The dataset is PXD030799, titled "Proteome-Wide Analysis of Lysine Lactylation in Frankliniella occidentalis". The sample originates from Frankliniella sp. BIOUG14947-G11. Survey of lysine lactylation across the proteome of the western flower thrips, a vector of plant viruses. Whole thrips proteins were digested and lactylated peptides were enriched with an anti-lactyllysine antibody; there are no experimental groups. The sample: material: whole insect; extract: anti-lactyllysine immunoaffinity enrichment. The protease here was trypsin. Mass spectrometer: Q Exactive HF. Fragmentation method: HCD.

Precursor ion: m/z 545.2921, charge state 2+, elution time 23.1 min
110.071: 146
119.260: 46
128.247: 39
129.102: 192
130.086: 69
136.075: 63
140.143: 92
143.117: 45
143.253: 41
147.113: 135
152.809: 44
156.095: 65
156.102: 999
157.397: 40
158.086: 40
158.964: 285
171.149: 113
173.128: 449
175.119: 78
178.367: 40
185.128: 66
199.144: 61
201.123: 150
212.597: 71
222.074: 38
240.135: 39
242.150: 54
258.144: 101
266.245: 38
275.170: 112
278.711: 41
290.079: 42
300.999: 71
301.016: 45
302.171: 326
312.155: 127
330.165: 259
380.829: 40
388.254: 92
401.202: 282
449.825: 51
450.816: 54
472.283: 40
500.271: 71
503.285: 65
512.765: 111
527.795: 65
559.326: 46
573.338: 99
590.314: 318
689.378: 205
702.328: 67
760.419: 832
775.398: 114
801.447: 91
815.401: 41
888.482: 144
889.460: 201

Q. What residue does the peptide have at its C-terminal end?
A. K = lysine.

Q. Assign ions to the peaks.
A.
* 147.113 = y_1
* 275.170 = y_2
* 388.254 = y_3
* 503.285 = y_4
* 590.314 = y_5
* 689.378 = y_6
* 760.419 = y_7
* 889.460 = y_8
* 330.165 = b_2
* 401.202 = b_3
* 500.271 = b_4
* 702.328 = b_6
* 129.102 = y_1-H2O
* 130.086 = y_1-NH3
* 258.144 = y_2-NH3
* 312.155 = b_2-H2O
* 173.128 = a_1
* 302.171 = a_2
* 242.150 = internal LQ

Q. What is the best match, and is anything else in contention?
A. K[Lactyl]EAVSDLQK
How sure: 90%

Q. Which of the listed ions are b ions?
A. b2, b3, b4 and b6.